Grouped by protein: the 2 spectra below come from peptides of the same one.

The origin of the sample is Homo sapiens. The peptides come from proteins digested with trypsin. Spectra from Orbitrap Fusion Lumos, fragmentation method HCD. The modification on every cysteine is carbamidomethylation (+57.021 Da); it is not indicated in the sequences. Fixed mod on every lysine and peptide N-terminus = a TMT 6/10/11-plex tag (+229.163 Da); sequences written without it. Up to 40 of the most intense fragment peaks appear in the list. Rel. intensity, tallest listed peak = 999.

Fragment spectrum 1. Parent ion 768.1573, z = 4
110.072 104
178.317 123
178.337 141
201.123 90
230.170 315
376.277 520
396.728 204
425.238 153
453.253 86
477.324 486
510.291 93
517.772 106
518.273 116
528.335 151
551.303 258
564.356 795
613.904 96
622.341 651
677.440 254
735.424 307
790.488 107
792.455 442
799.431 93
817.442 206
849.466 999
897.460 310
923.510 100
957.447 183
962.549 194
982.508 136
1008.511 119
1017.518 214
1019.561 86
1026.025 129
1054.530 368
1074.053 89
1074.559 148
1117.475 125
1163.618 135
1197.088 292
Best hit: SAYALGGLGSGICPNRETLMDLSTK
Confidence in the match: very high
Peak identities:
110.072 104 ?
178.317 123 ?
178.337 141 ?
201.123 90 int. LS
230.170 315 tag ion
376.277 520 y1
396.728 204 ?
425.238 153 ?
453.253 86 y6-H2O 2+
477.324 486 y2
510.291 93 y7-NH3 2+
517.772 106 ?
518.273 116 ?
528.335 151 ?
551.303 258 b3
564.356 795 y3
613.904 96 ?
622.341 651 b4
677.440 254 y4
735.424 307 b5
790.488 107 ?
792.455 442 b6
799.431 93 ?
817.442 206 y12 2+
849.466 999 b7
897.460 310 y13 2+
923.510 100 y6
957.447 183 ?
962.549 194 b8
982.508 136 y15 2+
1008.511 119 b18-H2O 2+
1017.518 214 b18 2+
1019.561 86 b9
1026.025 129 y16 2+
1054.530 368 y17 2+
1074.053 89 b19 2+
1074.559 148 b19 2+ 13C
1117.475 125 ?
1163.618 135 b11
1197.088 292 b21 2+

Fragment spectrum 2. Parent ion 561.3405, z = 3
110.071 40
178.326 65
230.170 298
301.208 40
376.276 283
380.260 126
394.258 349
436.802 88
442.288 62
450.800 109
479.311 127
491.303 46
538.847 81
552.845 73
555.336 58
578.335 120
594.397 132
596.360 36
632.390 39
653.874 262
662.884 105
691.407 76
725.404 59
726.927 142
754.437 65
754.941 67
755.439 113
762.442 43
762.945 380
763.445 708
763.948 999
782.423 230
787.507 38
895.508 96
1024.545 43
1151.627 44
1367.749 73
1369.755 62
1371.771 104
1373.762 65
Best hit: AKEIGFSDK
Confidence in the match: very high
Peak identities:
110.071 40 ?
178.326 65 ?
230.170 298 tag ion
301.208 40 b1
376.276 283 y1
380.260 126 ?
394.258 349 b3 2+
436.802 88 ?
442.288 62 b4-NH3 2+
450.800 109 b4 2+
479.311 127 b5 2+
491.303 46 y2
538.847 81 ?
552.845 73 b6 2+
555.336 58 parent-H2O 3+
578.335 120 y3
594.397 132 ?
596.360 36 b7 2+
632.390 39 ?
653.874 262 b8 2+
662.884 105 ?
691.407 76 y8 2+
725.404 59 y4
726.927 142 ?
754.437 65 ?
754.941 67 ?
755.439 113 ?
762.442 43 ?
762.945 380 ?
763.445 708 ?
763.948 999 ?
782.423 230 y5
787.507 38 b3
895.508 96 y6
1024.545 43 y7
1151.627 44 ?
1367.749 73 ?
1369.755 62 ?
1371.771 104 ?
1373.762 65 ?

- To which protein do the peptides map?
  Carbamoyl-phosphate synthase [ammonia], mitochondrial (CPS1, P31327).

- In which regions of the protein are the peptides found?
  SAYALGGLGSGICPNRETLMDLSTK (588-612), AKEIGFSDK (907-915).

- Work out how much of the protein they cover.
  34 out of 1500 residues (2%).